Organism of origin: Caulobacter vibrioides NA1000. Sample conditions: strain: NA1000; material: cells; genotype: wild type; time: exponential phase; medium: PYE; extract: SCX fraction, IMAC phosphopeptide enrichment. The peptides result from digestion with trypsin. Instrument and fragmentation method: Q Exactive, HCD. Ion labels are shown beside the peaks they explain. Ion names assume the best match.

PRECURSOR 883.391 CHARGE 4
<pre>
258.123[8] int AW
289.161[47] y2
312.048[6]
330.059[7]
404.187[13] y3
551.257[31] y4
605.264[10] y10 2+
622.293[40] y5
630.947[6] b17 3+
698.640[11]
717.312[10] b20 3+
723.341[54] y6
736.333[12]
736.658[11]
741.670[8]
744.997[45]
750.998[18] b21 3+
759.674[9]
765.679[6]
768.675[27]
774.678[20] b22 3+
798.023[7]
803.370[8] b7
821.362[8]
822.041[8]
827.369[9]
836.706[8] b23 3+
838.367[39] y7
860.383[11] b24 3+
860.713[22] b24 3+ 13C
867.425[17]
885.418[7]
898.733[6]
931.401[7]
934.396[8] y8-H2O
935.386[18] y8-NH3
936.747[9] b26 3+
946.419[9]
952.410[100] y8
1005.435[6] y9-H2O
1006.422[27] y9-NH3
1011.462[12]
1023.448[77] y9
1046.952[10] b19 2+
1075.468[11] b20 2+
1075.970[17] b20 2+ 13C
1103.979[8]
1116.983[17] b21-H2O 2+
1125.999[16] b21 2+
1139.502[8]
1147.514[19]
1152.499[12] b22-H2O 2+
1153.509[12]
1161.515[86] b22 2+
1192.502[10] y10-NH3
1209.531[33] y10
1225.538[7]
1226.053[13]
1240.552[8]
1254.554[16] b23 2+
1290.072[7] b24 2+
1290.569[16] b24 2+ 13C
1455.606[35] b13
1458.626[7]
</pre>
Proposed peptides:
* LMASERDYSASEDHRAAMAGTAWANDTAFDNR, confident, 99%
Modifications: none
Explained intensity: 74%
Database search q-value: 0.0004
Protein match: TonB-dependent outer membrane receptor (CCNA_01034, A0A0H3C8G9)
Protein positions: 325-356
Measured neutral mass: 3529.535 Da
Residues the ladder does not order: L1-D7, Y8-D13, H14-A17, M18-A19, N31-R32